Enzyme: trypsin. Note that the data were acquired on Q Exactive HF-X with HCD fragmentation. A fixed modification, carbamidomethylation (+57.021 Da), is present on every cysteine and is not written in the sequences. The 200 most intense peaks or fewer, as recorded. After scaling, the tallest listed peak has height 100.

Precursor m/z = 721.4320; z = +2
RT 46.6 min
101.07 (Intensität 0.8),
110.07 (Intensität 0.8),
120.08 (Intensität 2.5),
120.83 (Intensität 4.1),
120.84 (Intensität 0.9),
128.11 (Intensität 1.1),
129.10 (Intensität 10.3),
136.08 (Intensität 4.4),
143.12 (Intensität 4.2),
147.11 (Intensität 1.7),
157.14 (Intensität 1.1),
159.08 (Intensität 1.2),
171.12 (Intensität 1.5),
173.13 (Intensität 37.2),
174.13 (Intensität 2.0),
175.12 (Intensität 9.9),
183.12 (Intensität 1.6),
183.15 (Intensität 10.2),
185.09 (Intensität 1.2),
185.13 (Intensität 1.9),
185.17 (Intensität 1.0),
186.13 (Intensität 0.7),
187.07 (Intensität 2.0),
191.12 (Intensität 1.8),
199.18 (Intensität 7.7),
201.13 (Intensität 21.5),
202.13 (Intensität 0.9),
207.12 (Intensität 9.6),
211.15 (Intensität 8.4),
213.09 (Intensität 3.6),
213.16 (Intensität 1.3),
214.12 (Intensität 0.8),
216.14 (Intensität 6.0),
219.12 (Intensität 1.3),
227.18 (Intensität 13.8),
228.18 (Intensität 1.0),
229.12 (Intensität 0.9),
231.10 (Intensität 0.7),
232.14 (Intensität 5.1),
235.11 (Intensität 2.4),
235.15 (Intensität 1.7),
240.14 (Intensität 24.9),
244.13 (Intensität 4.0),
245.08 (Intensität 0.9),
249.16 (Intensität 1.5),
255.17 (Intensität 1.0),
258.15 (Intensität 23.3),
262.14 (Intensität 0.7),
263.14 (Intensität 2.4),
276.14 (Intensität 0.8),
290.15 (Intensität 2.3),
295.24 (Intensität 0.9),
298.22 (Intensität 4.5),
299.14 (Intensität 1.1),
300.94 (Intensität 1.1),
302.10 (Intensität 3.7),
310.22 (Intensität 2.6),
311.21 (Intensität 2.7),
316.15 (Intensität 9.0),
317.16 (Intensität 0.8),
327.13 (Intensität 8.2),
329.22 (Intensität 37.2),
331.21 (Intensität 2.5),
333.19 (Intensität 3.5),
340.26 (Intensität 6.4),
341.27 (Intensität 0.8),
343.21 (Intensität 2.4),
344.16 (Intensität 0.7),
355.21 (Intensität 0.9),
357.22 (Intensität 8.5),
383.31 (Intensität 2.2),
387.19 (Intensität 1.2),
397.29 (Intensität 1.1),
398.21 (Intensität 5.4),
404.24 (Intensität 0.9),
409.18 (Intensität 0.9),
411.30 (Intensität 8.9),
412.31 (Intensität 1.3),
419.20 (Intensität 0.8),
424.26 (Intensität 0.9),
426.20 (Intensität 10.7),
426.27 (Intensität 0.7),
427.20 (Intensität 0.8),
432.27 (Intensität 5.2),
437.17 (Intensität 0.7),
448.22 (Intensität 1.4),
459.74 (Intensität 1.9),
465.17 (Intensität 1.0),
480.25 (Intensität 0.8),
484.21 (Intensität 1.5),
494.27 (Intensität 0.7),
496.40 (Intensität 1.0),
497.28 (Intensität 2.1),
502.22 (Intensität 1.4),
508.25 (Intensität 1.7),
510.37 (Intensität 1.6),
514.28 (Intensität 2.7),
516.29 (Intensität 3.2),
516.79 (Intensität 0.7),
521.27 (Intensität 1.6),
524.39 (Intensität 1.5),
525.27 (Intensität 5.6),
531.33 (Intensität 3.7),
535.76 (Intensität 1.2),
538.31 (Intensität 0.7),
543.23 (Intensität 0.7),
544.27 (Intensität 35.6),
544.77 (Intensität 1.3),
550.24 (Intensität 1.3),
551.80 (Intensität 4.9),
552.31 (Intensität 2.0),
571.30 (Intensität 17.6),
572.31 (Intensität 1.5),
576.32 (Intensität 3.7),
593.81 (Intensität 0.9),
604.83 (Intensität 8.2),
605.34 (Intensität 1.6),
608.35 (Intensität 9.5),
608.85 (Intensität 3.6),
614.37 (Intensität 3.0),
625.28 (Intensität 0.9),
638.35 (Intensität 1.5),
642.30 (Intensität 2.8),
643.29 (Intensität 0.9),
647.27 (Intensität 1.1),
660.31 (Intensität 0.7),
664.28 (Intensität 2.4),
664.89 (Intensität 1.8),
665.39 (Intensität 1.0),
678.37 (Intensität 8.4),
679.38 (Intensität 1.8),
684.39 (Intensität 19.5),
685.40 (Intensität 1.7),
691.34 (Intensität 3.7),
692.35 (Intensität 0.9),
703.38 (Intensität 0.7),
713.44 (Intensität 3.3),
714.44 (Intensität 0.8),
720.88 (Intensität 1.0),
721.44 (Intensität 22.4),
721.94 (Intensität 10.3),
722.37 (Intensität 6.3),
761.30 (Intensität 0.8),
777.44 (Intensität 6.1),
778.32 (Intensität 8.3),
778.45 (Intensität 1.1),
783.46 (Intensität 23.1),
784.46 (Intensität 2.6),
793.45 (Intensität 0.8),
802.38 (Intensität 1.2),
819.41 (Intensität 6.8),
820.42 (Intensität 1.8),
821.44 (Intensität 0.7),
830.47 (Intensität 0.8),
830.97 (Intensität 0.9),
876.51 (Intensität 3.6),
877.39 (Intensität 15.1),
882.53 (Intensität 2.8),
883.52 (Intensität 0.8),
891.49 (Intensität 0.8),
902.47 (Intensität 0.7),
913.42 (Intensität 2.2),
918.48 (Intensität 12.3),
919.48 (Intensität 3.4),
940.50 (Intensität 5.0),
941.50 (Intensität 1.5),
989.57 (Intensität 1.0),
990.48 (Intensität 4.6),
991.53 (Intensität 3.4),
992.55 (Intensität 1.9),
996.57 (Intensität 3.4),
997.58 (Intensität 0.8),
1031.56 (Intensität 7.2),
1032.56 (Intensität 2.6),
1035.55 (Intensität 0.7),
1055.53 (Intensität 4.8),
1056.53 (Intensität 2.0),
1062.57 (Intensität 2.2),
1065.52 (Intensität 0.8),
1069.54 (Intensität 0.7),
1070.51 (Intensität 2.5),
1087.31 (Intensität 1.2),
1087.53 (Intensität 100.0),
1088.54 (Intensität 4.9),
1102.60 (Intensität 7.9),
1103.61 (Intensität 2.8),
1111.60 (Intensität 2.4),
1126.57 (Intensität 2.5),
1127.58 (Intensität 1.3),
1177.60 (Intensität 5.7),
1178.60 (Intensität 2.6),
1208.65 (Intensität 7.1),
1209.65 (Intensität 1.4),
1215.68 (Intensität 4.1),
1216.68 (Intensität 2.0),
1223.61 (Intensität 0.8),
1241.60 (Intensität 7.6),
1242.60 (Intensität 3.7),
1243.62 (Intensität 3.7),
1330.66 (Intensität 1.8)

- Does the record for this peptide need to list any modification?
  No modification to report.

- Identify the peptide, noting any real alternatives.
  LLLAIVQDKDSAR (prob. 0.99)

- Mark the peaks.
  b2 (227.18), y8 (918.48), y1 (175.12), y11^2 (608.35), b4 (411.30), y10 (1102.60), a2 (199.18), y9 (1031.56), y7 (819.41), b3 (340.26), y10^2 (551.80), y11 (1215.68), y6 (691.34), y5 (576.32), y11^2 13C (608.85), y3 (333.19), y8 13C (919.48), y9^2 (516.29), y10 13C (1103.61), y9 13C (1032.56), a4 (383.31), y10^2 13C (552.31), y11 13C (1216.68), y8^2 (459.74), y12^2 (664.89), b5 (524.39), y4 (448.22), b4 13C (412.31), y7-NH3 (802.38), y12^2 13C (665.39), b2 13C (228.18), y6 13C (692.35), immonium Q (101.07), b3 13C (341.27), y9^2 13C (516.79)
Likely interfering peptide: SIDADYVM[Oxidation]VTVGR/2 at m/z 721.36, with b2 (201.13), y2 (232.14), b3 (316.15), y3 (331.21), b4 (387.19), y4 (432.27), b5 (502.22), y5 (531.33), y6 (678.37), y7 (777.44), y8 (940.50), y9 (1055.53), y10 (1126.57), y11 (1241.60)